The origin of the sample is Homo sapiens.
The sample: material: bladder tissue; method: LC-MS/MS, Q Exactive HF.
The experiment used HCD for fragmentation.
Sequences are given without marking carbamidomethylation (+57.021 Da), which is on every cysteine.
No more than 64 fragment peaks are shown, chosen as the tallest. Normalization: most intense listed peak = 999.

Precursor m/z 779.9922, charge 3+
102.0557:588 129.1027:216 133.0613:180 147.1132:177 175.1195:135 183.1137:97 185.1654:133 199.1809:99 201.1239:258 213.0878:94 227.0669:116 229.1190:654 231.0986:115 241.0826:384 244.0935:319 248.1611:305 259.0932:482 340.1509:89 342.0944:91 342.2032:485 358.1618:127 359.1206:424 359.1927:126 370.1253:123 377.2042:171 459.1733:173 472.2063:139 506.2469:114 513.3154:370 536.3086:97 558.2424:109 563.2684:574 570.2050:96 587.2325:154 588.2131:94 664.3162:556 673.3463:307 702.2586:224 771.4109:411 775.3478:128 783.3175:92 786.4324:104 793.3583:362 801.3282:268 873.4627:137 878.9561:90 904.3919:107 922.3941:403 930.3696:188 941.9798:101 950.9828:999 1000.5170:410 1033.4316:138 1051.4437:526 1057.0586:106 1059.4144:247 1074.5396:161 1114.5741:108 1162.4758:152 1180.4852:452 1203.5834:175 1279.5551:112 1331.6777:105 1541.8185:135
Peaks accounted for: 147.1132: y1 +K | 248.1611: y2 +T | 377.2042: y3 +E | 506.2469: y4 +E | 563.2684: y5 +G | 664.3162: y6 +T | 793.3583: y7 +E | 922.3941: y8 +E | 1051.4437: y9 +E | 1180.4852: y10 +E | 1279.5551: y11 +V | 244.0935: b2 +DQ | 359.1206: b3 +D | 472.2063: b4 +L | 587.2325: b5 +D | 702.2586: b6 +D | 801.3282: b7 +V | 930.3696: b8 +E | 1059.4144: b9 +E | 129.1027: y1-H2O | 359.1927: y3-H2O | 775.3478: y7-H2O | 904.3919: y8-H2O | 1033.4316: y9-H2O | 1162.4758: y10-H2O | 227.0669: b2-NH3 | 342.0944: b3-NH3 | 570.2050: b5-NH3 | 783.3175: b7-H2O | 201.1239: internal-DL-CO | 213.0878: internal-ET-H2O | 229.1190: internal-DL | 231.0986: internal-ET | 241.0826: internal-EE-H2O | 259.0932: internal-EE | 340.1509: internal-VEE-H2O | 358.1618: internal-VEE | 459.1733: internal-DLDD | 102.0557: imm. E
ID: DQDLDDVEEVEEEETGEETK - 99%
Modifications: none; Chemical formula: C93H144N22O48; Monoisotopic mass: 2336.9503 Da; Precursor mass error: +1.9 ppm; Bonds covered: 18 of 19; Order not shown by the fragments: D1-Q2